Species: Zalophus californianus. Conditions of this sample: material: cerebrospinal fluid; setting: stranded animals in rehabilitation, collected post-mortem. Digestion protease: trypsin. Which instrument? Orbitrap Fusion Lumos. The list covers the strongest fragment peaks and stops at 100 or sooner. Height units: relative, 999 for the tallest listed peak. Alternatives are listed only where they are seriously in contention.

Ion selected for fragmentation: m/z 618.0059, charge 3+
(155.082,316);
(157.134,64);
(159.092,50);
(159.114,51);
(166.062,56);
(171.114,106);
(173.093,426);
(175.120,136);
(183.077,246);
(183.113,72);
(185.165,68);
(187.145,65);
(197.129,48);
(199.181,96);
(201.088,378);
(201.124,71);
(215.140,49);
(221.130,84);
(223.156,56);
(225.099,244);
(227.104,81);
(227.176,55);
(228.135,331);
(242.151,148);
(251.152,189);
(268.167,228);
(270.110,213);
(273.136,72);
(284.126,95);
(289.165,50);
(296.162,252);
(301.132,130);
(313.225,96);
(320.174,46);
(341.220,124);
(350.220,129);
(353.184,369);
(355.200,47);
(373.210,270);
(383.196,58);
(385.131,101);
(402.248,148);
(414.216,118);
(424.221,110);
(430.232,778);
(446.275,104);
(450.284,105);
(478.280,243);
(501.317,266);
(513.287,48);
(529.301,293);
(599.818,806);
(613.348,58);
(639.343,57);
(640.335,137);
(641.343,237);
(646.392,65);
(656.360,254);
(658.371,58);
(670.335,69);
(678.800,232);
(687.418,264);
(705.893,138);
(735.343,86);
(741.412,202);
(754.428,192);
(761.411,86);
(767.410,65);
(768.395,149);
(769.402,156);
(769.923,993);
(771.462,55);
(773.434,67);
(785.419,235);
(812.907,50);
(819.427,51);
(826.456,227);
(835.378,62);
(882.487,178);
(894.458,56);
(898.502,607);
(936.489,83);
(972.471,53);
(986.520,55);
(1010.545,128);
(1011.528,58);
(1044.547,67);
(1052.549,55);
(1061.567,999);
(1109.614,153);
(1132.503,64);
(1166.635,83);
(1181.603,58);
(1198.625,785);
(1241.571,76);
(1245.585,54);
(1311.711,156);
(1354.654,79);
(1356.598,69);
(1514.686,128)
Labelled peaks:
373.210  y3 +PEK
430.232  y4 +G
529.301  y5 +V
785.419  y7 +QQ
898.502  y8 +L
1061.567  y9 +Y
1198.625  y10 +H
599.818  y10^2+
1311.711  y11 +I
656.360  y11^2+
705.893  y12^2+ +V
741.412  y13^2+ +A
769.923  y14^2+ +G
201.088  b2 +EA
355.200  y3-H2O
639.343  y6-H2O
640.335  y6-NH3
767.410  y7-H2O
768.395  y7-NH3
1044.547  y9-NH3
1181.603  y10-NH3
761.411  y14-NH3^2+
183.077  b2-H2O
296.162  b3-H2O
353.184  b4-H2O
424.221  b5-H2O
773.434  b8-H2O
936.489  b9-H2O
173.093  a2
155.082  int GP
171.114  int IG
223.156  int IH-CO
227.104  int PE
228.135  int QV
242.151  int LQ
251.152  int IH
273.136  int HY-CO
284.126  int GPE
301.132  int HY
341.220  int IGAV
350.220  int VIH
383.196  int VGPE
414.216  int IHY
513.287  int VIHY
Top hit: EAIGAVIHYLQQVGPEK 0.99
Formula: C84H134N22O25
Mass error: +3.7 ppm
Intensity explained: 65%
Backbone bonds with an ion: 12 of 16
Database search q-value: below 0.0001
Protein match: Neurochondrin (NCDN, A0A6J2DDE2)